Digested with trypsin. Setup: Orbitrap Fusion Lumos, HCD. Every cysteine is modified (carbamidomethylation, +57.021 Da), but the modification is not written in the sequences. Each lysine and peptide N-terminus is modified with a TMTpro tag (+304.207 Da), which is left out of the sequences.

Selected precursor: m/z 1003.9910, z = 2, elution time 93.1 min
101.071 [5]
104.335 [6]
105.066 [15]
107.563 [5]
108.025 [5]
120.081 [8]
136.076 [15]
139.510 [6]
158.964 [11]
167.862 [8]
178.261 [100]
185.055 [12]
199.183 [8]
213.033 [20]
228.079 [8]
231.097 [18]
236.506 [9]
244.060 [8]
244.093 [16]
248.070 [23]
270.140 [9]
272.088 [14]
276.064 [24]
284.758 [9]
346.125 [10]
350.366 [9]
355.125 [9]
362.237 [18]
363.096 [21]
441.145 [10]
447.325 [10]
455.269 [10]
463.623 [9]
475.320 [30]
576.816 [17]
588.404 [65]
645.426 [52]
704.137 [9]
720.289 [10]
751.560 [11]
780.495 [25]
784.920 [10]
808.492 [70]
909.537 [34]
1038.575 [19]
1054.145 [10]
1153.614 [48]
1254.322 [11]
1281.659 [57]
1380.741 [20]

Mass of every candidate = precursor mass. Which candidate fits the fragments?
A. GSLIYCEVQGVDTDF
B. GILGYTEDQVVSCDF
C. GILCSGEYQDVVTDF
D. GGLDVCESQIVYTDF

GILGYTEDQVVSCDF, listed as B.

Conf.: confident
Annotated peaks:
b5 808.492
b3 588.404
b9 1281.659
b4 645.426
b8 1153.614
b6 909.537
b2 475.320
a5 780.495
internal-CD 276.064
internal-SC 248.070
internal-SCD 363.096
b10 1380.741
b7 1038.575
internal-TE 231.097
b1 362.237
internal-DQ 244.093
imm. Y 136.076
y3 441.145
a2 447.325
internal-TED 346.125
imm. F 120.081
imm. Q 101.071